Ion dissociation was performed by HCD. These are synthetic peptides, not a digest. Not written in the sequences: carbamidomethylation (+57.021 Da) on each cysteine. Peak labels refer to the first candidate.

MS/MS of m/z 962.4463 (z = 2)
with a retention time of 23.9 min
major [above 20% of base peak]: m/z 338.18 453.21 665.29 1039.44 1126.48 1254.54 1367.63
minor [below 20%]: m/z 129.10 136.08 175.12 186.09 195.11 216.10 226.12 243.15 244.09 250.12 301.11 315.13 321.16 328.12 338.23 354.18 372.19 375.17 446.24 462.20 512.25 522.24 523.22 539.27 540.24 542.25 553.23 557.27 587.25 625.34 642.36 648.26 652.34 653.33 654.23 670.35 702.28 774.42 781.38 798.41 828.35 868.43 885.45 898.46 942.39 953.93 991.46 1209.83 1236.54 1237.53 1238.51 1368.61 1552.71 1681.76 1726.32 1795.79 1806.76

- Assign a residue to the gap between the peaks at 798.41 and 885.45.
  The residue matching the gap of 87.04 is serine (S), residue mass 87.03.

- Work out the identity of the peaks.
  175.12: y1
338.18: y2
453.21: y3
665.29: y5
828.35: y6
942.39: y7
1039.44: y8
1126.48: y9
1254.54: y10
1367.63: y11
1552.71: y13
1681.76: y14
1795.79: y15
243.15: b2
372.19: b3
557.27: b5
670.35: b6
798.41: b7
885.45: b8
321.16: y2-NH3
648.26: y5-NH3
1236.54: y10-H2O
1237.53: y10-NH3
226.12: b2-NH3
354.18: b3-H2O
539.27: b5-H2O
540.24: b5-NH3
652.34: b6-H2O
653.33: b6-NH3
781.38: b7-NH3
868.43: b8-NH3
642.36: a6
953.93: parent-NH3++
186.09: internal-GQ
216.10: internal-QS
244.09: internal-NE
301.11: internal-NEG
315.13: internal-EGQ
328.12: internal-PDD
375.17: internal-PNY
462.20: internal-SPNY
587.25: internal-PNYPD
702.28: internal-PNYPDD
136.08: imm(Y)

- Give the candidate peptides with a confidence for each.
  KNEGQIQSPNYPDDYR (prob. 99%)